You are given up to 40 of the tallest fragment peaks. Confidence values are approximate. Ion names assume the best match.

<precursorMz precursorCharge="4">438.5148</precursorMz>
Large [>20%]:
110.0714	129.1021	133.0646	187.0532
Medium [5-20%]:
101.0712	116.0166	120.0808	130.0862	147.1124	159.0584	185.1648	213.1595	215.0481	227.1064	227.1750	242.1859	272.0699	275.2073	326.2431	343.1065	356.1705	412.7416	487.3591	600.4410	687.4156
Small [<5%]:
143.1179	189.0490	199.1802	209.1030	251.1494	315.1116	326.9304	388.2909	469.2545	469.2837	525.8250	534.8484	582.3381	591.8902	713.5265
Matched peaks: y(1) (147.1124) | y(2) (275.2073) | y(3) (388.2909) | y(4) (487.3591) | y(5) (600.4410) | y(6) (713.5265) | y(9)^2 (534.8484) | b(2) (215.0481) | b(3) (272.0699) | b(4) (343.1065) | y(1)-H2O (129.1021) | y(1)-NH3 (130.0862) | a(1) (116.0166) | a(2) (187.0532) | a(4) (315.1116) | int. IV-CO (185.1648) | int. LI-CO (199.1802) | int. AH (209.1030) | int. IV (213.1595) | int. LI (227.1750) | int. KI (242.1859) | int. HL (251.1494) | int. LIV (326.2431) | int. FAH (356.1705) | int. IFAH (469.2545) | Imm-H (110.0714) | Imm-F (120.0808)
Match: C[+39.9949]AGAVKIFAHLIVLKK
Estimated confidence: likely

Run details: The sample originates from Rattus norvegicus. Sample conditions: method: nanoLC-MS/MS, data-dependent acquisition, label-free. The protein sample was treated with trypsin for digestion.